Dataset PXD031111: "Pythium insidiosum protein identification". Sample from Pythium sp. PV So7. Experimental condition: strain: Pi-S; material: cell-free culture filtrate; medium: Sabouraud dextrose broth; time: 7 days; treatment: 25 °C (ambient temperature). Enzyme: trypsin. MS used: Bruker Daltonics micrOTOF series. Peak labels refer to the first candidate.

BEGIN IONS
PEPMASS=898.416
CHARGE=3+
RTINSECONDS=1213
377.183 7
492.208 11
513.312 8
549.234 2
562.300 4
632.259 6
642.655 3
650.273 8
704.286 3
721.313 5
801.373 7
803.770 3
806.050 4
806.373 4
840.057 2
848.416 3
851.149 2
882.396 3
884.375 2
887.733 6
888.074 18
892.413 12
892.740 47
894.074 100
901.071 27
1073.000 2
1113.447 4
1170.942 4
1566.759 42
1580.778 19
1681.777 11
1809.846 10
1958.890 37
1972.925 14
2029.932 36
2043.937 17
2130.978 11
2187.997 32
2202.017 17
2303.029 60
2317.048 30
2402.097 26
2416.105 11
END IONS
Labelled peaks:
513.312: y5
562.300: y10++
1566.759: y13 +PWC[Carbamidomethyl]
848.416: y14++ +E
1809.846: y15 +N
1972.925: y16 +Y
2043.937: y17 +A
1073.000: y18++ +T
2202.017: y19 +G
2317.048: y20 +D
2416.105: y21 +V
377.183: b3 +YNV
492.208: b4 +D
549.234: b5 +G
650.273: b6 +T
721.313: b7 +A
884.375: b8 +Y
632.259: b6-H2O
704.286: b7-NH3
892.413: p-H2O+++
892.740: p-NH3+++
Top candidate: YNVDGTAYNEPWC[Carbamidomethyl]RPQNDGPALR
Match probability: 99%
Mods: carbamidomethylation on C13 | Formula: C116H169N35O38S | Theoretical neutral mass: 2692.2088 Da | Bonds covered: 11 of 22 | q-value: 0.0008 | Source protein: glucan 1,4-alpha-glucosidase (P43SY_005952, A0AAD5Q595) | Position in protein: 269-291 | Measured neutral mass: 2692.226 Da